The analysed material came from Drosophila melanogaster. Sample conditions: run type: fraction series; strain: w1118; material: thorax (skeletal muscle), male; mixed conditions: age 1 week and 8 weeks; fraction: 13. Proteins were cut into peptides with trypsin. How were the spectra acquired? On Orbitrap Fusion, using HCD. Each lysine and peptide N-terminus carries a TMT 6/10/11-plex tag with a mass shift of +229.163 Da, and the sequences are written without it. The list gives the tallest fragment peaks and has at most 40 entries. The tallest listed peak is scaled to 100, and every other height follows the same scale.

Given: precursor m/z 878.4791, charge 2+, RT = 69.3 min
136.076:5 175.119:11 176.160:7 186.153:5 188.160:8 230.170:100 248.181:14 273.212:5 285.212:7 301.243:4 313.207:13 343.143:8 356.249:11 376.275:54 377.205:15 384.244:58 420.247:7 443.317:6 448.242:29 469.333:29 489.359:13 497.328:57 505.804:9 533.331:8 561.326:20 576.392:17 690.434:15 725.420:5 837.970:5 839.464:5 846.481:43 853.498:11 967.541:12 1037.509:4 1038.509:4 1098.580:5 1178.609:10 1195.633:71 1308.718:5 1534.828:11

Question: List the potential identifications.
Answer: M[+15.9949]AIPMNYNSLK, 99%

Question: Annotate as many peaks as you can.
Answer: Y immonium 136.076, intact tag 230.170, int(PMN) 343.143, y1 376.275, b1 377.205, b2-CH4SO 384.244, a2 420.247, b2 448.242, y2 489.359, b3-CH4SO 497.328, a3 533.331, b3 561.326, y3 576.392, y4 690.434, b5-CH4SO 725.420, b6-CH4SO 839.464, p-CH4SO^2 846.481, y5 853.498, y6 967.541, y7 1098.580, y8-NH3 1178.609, y8 1195.633, y9 1308.718

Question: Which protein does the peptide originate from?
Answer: Uncharacterized protein, isoform T (10737, B7YZL3), residues 278 to 288; the same sequence is also encoded elsewhere (other genes: 2).